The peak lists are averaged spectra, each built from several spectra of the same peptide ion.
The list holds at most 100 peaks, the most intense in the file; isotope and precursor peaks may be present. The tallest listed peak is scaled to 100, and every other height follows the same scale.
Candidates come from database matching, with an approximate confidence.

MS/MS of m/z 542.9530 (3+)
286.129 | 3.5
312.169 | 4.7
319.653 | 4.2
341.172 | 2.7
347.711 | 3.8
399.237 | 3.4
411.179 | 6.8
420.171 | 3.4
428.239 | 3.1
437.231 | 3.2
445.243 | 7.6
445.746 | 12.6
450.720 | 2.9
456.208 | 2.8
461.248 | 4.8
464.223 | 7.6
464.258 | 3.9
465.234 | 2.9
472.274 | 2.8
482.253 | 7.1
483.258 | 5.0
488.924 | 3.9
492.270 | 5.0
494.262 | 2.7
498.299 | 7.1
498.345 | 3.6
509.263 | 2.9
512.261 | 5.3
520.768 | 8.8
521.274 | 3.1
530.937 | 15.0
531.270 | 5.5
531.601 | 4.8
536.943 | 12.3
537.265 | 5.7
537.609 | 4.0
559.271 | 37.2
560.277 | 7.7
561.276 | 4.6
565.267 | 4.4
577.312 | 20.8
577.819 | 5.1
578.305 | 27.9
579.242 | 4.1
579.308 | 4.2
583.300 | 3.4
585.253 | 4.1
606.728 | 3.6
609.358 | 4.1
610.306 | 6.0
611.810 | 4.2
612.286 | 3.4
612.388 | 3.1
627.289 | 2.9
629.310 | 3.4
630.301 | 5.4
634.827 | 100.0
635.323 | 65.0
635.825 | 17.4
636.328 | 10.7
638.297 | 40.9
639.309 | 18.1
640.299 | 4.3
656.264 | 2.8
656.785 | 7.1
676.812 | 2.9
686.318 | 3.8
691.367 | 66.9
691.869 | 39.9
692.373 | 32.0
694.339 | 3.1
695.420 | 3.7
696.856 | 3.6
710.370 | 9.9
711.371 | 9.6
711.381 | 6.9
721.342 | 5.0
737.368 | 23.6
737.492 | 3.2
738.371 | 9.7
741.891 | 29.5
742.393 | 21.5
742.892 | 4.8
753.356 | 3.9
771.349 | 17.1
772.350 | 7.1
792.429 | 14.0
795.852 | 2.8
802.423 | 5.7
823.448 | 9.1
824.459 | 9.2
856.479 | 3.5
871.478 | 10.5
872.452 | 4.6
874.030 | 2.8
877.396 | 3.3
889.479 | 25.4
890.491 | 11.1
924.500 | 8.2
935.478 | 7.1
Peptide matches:
1) GSTLDLLRPDPETGR - confident
Modifications: none; Monoisotopic mass: 1625.8373 Da; Backbone bonds with an ion: 9 of 14
Matched peaks:
| m/z | ion |
|---|---|
| 559.271 | y5 |
| 771.349 | y7 |
| 464.223 | y8++ |
| 520.768 | y9++ |
| 577.312 | y10++ |
| 634.827 | y11++ |
| 691.367 | y12++ |
| 461.248 | y12+++ |
| 741.891 | y13++ |
| 856.479 | b8 |
| 583.300 | b11++ |
| 753.356 | y7-H2O |
| 512.261 | y9-NH3++ |
| 341.172 | b4-H2O |
| 456.208 | b5-H2O |
| 639.309 | b12-NH3++ |
| 536.943 | precursor-H2O+++ |
| 537.265 | precursor-NH3+++ |
| 498.299 | int(DLLR) |
| 521.274 | y9++ M+1 |
| 537.609 | precursor-NH3+++ M+1 |
| 560.277 | y5 M+1 |
| 561.276 | y5 M+2 |
| 577.819 | y10++ M+1 |
| 635.323 | y11++ M+1 |
| 635.825 | y11++ M+2 |
| 636.328 | y11++ M+3 |
| 691.869 | y12++ M+1 |
| 692.373 | y12++ M+2 |
| 742.393 | y13++ M+1 |
| 742.892 | y13++ M+2 |
| 772.350 | y7 M+1 |

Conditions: Organism: Zea mays. Fragmentation type: CID.